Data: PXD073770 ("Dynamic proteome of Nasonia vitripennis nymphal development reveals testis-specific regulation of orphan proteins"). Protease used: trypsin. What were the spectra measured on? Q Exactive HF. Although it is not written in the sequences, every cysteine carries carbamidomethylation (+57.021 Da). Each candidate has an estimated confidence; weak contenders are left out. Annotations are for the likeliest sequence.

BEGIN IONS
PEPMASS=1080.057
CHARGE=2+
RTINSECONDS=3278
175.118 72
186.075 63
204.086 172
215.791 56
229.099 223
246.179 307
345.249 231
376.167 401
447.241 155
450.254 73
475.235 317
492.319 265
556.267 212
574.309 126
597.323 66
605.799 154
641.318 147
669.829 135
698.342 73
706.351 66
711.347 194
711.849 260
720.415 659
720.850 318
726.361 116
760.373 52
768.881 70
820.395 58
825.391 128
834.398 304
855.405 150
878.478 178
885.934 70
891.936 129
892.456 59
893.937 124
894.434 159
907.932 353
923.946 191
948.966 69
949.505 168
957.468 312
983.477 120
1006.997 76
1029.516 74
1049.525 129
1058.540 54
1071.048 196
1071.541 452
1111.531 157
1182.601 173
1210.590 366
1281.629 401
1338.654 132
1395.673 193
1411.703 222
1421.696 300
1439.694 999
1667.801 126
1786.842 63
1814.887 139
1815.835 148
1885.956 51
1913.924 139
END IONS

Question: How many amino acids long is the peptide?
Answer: Peptide length = 19 residues.

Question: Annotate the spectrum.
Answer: b13 (1439.694) | y6 (720.415) | p-NH3++ (1071.541) | int(PMF) (376.167) | b11 (1281.629) | b10 (1210.590) | b16++ (907.932) | int(PMFV) (475.235) | b17++ (957.468) | y2 (246.179) | b15++ (834.398) | b13-H2O (1421.696) | y4 (492.319) | b13-NH3++ (711.849) | y3 (345.249) | int(PM) (229.099) | a13 (1411.703) | b9++ (556.267) | p-H2O++ (1071.048) | b13-H2O++ (711.347) | y8 (878.478) | a10 (1182.601) | y9 (949.505) | b9 (1111.531) | b10++ (605.799) | b7 (855.405) | b11++ (641.318) | b17 (1913.924) | b12++ (669.829) | b12 (1338.654) | b15-H2O++ (825.391) | b15 (1667.801) | b8 (983.477) | b6 (726.361) | b18++ (1006.997) | b4 (450.254) | b14++ (768.881) | b17-NH3++ (948.966) | b5 (597.323) | b14-NH3++ (760.373)

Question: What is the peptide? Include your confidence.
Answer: RGHVFEEQQVAGTPMFVVK
Confidence: 0.99

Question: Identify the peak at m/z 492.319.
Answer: mz=492.319; ion=y4; description=the last 4 residues (FVVK), charge 1+